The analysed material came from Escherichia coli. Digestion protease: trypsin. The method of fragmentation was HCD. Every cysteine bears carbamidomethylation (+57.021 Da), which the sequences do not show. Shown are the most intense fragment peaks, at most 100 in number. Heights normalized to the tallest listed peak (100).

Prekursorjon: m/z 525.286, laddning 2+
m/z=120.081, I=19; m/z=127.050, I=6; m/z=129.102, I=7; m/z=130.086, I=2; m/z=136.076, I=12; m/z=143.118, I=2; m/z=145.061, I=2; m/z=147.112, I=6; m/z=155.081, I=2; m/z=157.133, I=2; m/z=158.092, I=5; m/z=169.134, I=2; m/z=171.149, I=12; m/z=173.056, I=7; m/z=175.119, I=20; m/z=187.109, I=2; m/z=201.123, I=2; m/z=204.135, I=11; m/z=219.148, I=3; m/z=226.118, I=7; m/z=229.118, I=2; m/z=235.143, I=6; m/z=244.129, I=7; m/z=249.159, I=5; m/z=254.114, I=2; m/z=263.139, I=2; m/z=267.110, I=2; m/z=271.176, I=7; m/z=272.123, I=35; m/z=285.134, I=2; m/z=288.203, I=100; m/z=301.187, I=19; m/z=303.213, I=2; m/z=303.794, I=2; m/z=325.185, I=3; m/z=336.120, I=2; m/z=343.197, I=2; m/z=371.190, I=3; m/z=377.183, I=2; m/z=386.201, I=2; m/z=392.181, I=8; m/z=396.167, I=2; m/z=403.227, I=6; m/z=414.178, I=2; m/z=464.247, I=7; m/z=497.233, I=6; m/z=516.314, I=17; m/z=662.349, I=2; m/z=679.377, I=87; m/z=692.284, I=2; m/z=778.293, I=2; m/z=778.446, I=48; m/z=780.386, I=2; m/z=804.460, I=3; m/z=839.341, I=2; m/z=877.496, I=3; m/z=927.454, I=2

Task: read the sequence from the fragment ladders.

Converting the precursor at m/z 525.286 (2+) to neutral mass gives 1048.557 Da.

The y series goes from the C-terminus, and its starting value is water plus a proton (19.018):
y1 175.119: +156.101 = R
y2 288.203: +113.084 = L/I
y3 403.227: +115.024 = D
y4 516.314: +113.087 = L/I
y5 679.377: +163.063 = Y
y6 778.446: +99.069 = V
Last y -> MH+ (whole peptide): 271.12 = perhaps D + R (order unknown)

b series, read from the N-terminus, beginning at a proton (1.007):
b2 173.056: +172.049 = perhaps D + G (order unknown)
b3 272.123: +99.067 = V
b4 371.190: +99.067 = V

Sequence with mass gaps: <gap 172.049>VVYLDLR. L = Leu or Ile.

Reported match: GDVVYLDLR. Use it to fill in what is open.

Gap 172.049 -> GD (172.048)
Its calculated mass is 1048.555 Da, and the precursor gives 1048.557.

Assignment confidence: very high
What each peak is: 288.203 [y2], 679.377 [y5], 778.446 [y6], 272.123 [b3], 175.119 [y1], 516.314 [y4], 136.076 [immonium Y], 392.181 [int. YLD], 244.129 [a3], 173.056 [b2], 271.176 [y2-NH3], 403.227 [y3], 235.143 [int. VY-CO], 158.092 [y1-NH3], 371.190 [b4], 386.201 [y3-NH3], 145.061 [a2], 662.349 [y5-NH3], 263.139 [int. VY], 229.118 [int. LD], 343.197 [a4], 201.123 [int. LD-CO], 254.114 [b3-H2O]